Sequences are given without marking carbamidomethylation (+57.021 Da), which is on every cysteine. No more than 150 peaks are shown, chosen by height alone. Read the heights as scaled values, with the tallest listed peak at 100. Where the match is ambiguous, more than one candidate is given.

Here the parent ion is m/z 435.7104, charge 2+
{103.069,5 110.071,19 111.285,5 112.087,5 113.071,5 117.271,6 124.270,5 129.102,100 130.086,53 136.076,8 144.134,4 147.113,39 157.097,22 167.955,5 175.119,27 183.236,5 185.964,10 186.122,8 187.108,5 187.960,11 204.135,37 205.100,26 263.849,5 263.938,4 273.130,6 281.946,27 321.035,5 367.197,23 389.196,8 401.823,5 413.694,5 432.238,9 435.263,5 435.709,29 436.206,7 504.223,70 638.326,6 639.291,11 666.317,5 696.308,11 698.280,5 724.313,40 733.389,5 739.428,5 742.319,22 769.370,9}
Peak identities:
immonium R-NH3	112.087
y1-H2O	129.102
y1-NH3	130.086
immonium Y	136.076
y1	147.113
y2-H2O	186.122
y2-NH3	187.108
y2	204.135
a2	205.100
y3	367.197
b3	389.196
parent^2+	435.709
b4	504.223
y5	638.326
a6	696.308
b6	724.313
y6	769.370
Interpretation: TMRDYGK
P(correct): 99%
PTMs: none
Elemental formula: C36H59N11O12S
Error: -0.3 ppm
Intensity explained: 65%
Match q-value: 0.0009
Protein match: Unconventional myosin-Id (MYO1D, O94832)
Residues: 752-758
Protein's organism: Homo sapiens
Order taken from the database: none

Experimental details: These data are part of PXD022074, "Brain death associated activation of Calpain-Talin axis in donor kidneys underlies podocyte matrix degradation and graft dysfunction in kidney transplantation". The sample was taken from Homo sapiens. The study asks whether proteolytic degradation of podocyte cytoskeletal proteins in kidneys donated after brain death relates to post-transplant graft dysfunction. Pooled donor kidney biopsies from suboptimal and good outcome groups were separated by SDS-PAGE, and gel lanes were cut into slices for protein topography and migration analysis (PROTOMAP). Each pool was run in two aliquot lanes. Recorded for this sample: run type: fraction series; material: kidney cortex biopsy, pooled; fraction: gel slice 07. The proteins were cleaved with trypsin. For these measurements the instrument was Q Exactive HF.